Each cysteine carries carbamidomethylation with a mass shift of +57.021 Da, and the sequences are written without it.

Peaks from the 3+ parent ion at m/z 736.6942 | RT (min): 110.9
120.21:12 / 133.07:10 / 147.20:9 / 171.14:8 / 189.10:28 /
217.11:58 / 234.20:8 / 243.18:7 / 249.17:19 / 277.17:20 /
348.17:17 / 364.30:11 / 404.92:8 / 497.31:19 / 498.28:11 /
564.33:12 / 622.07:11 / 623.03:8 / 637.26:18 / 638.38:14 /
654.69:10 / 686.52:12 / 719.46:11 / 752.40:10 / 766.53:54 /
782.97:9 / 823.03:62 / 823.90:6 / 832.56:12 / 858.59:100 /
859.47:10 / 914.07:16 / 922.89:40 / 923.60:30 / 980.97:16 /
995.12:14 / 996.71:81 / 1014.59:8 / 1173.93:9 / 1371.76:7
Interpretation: SEFEALCEDLFDRVPGPVK (confidence 99%)
Mods: only the fixed ones
Molecular formula: C98H150N24O32S
Theoretical neutral mass: 2207.0569 Da
Explained intensity: 69%
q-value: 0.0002
Precursor neutral mass: 2207.061 Da
Marked peaks:
120.21	imm. F
147.20	y1
189.10	a2
217.11	b2
249.17	y5²⁺
364.30	b3
497.31	y5
564.33	b5
622.07	y11²⁺
686.52	y12²⁺
752.40	y7
766.53	y13²⁺
823.03	y14²⁺
858.59	y15²⁺
914.07	y16-H2O²⁺
922.89	y16²⁺
996.71	y17²⁺
1014.59	y9
1371.76	y12

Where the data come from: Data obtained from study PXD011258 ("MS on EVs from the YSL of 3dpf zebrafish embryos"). In terms of species, the sample is from Danio rerio. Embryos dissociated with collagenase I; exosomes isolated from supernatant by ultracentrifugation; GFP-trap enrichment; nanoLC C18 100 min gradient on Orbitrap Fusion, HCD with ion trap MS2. Experimental condition: material: extracellular vesicles. For digestion, trypsin was used. The fragmentation method was HCD, and the measurements were made on LTQ Orbitrap. The fragment scans are low resolution (about ±0.5 m/z).